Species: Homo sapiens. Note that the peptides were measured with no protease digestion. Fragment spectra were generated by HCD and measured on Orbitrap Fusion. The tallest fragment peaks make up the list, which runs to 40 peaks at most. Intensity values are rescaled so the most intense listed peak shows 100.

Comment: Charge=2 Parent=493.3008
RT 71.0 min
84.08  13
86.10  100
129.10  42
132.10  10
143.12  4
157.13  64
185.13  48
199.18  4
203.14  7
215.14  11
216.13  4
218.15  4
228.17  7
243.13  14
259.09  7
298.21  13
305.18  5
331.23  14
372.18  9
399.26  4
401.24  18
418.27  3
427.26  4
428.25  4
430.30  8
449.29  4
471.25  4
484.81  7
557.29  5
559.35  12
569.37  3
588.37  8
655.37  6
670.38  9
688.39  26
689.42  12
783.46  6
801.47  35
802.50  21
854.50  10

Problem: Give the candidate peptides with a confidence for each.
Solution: ALLEEVKAL - 99%

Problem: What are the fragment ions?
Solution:
Imm-K-NH3: 84.08
Imm-L/I: 86.10
y1+: 132.10
a2+: 157.13
b2+: 185.13
y2+: 203.14
int. LE-CO: 215.14
int. VK: 228.17
int. LE: 243.13
int. EE: 259.09
b3+: 298.21
y3+: 331.23
int. LEE: 372.18
y7++: 401.24
b4+: 427.26
int. EVKA: 428.25
y4+: 430.30
int. LEEV: 471.25
y5+: 559.35
b6+: 655.37
y6-H2O+: 670.38
y6+: 688.39
b7+: 783.46
y7+: 801.47
b8+: 854.50
Further peaks fit a co-eluting peptide: ALLTGIISKA/2 at m/z 493.82, with y2+ 218.15, y3+ 305.18, b4+ 399.26, y4+ 418.27, b6+ 569.37, y6+ 588.37, y7+ 689.42